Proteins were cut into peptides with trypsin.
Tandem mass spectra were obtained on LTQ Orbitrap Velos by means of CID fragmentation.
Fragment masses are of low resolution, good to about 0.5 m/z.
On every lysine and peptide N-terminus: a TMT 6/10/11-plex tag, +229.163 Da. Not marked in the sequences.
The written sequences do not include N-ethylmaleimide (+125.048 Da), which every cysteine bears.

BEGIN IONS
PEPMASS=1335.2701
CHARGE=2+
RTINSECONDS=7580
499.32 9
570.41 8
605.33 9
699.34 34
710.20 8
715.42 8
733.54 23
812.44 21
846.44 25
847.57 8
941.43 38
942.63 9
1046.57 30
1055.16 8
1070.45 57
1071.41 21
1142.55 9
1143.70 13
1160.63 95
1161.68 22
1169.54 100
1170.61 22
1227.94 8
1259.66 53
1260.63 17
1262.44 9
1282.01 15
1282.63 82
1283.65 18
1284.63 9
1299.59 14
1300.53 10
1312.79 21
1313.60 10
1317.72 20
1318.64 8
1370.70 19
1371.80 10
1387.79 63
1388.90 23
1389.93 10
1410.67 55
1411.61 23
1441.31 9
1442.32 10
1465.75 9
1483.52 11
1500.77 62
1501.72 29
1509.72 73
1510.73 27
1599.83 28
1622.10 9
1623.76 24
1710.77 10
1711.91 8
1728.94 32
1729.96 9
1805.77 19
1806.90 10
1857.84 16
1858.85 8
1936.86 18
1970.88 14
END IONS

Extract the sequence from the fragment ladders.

The precursor has m/z 1335.2701 and charge 2+, which gives a neutral mass of 2668.526 Da.

Starting from water plus a proton (19.018), the y series reads from the C-terminus:
y(n) 605.33: +586.31 = an open gap
y(n) 846.44: +241.11 = a gap (could be L/I + Q, in either order)
y(n) 1046.57: +200.13 = a gap (could be A + E, or L/I + S, or T + V, in either order)
y(n) 1160.63: +114.06 = N
y(n) 1259.66: +99.03 = V
y(n) 1387.79: +128.13 = Q
y(n) 1500.77: +112.98 = L/I
y(n) 1599.83: +99.06 = V
y(n) 1728.94: +129.11 = E
y(n) 1857.84: +128.90 = E
Step from the last y ion to MH+: 811.69 = an open gap

b series, reading in from the N-terminus, initial value a proton (1.007):
b(n) 499.32: +498.31 = a gap (could be L/I + R, after taking off the terminal +229.16, in either order)
b(n) 570.41: +71.09 = A
b(n) 699.34: +128.93 = E
b(n) 812.44: +113.10 = L/I
b(n) 941.43: +128.99 = E
b(n) 1070.45: +129.02 = E
b(n) 1169.54: +99.09 = V
b(n) 1282.63: +113.09 = L/I
b(n) 1410.67: +128.04 = Q
b(n) 1509.72: +99.05 = V
b(n) 1623.76: +114.04 = N
b(n) 1710.77: +87.01 = S
b(n) 1936.86: +226.09 = a gap (could be E + P, or L/I + L/I, in either order)

Joining the ladders at b 1710.77 and y 846.44: 113.33 = L/I
Joining the ladders at b 1936.86 and y 846.44: 112.76 = L/I
Joining the ladders at b 1936.86 and y 605.33: 128.35 = Q

Sequence with mass gaps: {498.31}AELEEVLQVNSLLQ{586.31}. I and L are not distinguished.

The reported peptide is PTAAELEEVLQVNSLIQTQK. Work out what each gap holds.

498.31 = [TMT6plex]-PTA (calculated 498.300)
586.31 = TQK[TMT6plex] (calculated 586.364)
The whole peptide comes to 2668.505 Da, against 2668.526 measured.

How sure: 99%
Peak annotations: [(1169.54, "b9"), (1160.63, "y8"), (1282.63, "b10"), (1509.72, "b12"), (1387.79, "y10"), (1500.77, "y11"), (1070.45, "b8"), (1410.67, "b11"), (1259.66, "y9"), (941.43, "b7"), (699.34, "b5"), (1728.94, "y13"), (1046.57, "y7"), (1501.72, "y11+i"), (1599.83, "y12"), (1510.73, "b12+i"), (846.44, "y5"), (1623.76, "b13"), (1411.61, "b11+i"), (1388.90, "y10+i"), (1161.68, "y8+i"), (1170.61, "b9+i"), (1071.41, "b8+i"), (812.44, "b6"), (1370.70, "y10-17"), (1936.86, "b16"), (1283.65, "b10+i"), (1260.63, "y9+i"), (1857.84, "y14"), (1371.80, "y10-17+i"), (1710.77, "b14"), (1142.55, "y8-18"), (499.32, "b3"), (1729.96, "y13+i"), (605.33, "y3"), (1858.85, "y14+i"), (570.41, "b4"), (715.42, "y4-18"), (847.57, "y5+i")]